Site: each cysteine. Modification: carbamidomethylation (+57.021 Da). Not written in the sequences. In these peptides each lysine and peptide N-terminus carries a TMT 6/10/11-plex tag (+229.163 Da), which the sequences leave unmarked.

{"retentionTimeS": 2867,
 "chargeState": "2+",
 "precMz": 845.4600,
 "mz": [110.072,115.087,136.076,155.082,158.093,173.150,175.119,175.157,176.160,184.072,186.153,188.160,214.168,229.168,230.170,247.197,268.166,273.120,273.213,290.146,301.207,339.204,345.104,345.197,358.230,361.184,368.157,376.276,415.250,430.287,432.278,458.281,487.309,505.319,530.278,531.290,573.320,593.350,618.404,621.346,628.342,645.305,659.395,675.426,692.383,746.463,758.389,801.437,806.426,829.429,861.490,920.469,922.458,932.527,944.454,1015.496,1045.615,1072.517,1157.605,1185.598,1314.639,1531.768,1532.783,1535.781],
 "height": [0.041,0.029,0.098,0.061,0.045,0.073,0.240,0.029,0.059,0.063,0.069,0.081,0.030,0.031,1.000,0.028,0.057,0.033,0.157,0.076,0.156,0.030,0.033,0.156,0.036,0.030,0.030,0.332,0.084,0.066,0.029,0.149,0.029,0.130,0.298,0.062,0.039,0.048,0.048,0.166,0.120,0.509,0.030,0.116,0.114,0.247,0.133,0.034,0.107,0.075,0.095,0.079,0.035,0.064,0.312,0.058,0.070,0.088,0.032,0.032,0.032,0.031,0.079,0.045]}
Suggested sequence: ANDDLADAGLEK
Confidence: secure
Modifications: only the fixed ones; Calculated mass: 1688.8987 Da; Precursor mass error: +4.0 ppm; Backbone bonds with an ion: 11 of 11; Order not fixed by the main ion series: none
Explained peaks:
cleaved tag	230.170
b4	645.305
y1	376.276
b7	944.454
b3	530.278
y5	746.463
a1	273.213
b1	301.207
b5	758.389
y2	505.319
y4	675.426
y6	861.490
b9	1072.517
b2	415.250
b6	829.429
y8	1045.615
y7	932.527
b8	1015.496
y3	618.404
a6	801.437
NDD internal	345.104
a10	1157.605
b11	1314.639
b10	1185.598
y2-H2O	487.309

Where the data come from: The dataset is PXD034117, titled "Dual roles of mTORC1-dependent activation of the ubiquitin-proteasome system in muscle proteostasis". Sample origin: Mus musculus. The sample: material: skeletal muscle. The peptides come from proteins digested with trypsin. Which instrument? Q Exactive HF.